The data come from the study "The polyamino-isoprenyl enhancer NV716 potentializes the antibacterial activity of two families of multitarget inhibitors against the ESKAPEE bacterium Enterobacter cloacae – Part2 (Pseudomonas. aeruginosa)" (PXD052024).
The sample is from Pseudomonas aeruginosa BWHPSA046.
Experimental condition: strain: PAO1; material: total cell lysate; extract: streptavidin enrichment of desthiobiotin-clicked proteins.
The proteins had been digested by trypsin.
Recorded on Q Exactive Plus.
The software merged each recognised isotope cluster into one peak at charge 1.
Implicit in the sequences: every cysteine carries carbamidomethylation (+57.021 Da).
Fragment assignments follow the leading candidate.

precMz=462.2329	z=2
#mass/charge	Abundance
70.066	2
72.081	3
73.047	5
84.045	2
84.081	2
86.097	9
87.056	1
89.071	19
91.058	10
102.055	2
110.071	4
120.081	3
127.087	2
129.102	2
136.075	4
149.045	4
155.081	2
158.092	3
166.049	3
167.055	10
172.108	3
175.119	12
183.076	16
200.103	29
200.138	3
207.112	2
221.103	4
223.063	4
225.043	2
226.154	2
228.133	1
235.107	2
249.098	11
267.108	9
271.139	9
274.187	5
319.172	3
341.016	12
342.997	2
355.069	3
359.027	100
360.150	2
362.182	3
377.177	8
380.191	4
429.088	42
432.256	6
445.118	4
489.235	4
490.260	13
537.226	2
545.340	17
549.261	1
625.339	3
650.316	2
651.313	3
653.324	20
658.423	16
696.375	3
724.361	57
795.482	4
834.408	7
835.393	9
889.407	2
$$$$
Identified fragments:
ion	m/z
y1 +R	175.12
y3 +SD	377.18
y4 +I	490.26
y5 +Y	653.32
y6 +A	724.36
b2 +AQ	200.10
b3 +A	271.14
y1-NH3	158.09
y3-NH3	360.15
y7-H2O	834.41
y7-NH3	835.39
b2-NH3	183.08
a2	172.11
imm(Q-NH3)	84.05
imm(L/I)	86.10
imm(Y)	136.08
Rank 1: AQAYISDR
Match confidence: 0.99
Close rivals: none in contention
Modifications: none; Matched intensity: 36%; From protein: DNA-directed RNA polymerase subunit beta (rpoB, Q51561); Protein positions: 1031-1038; Protein's organism: Pseudomonas aeruginosa; Precursor neutral mass: 922.451 Da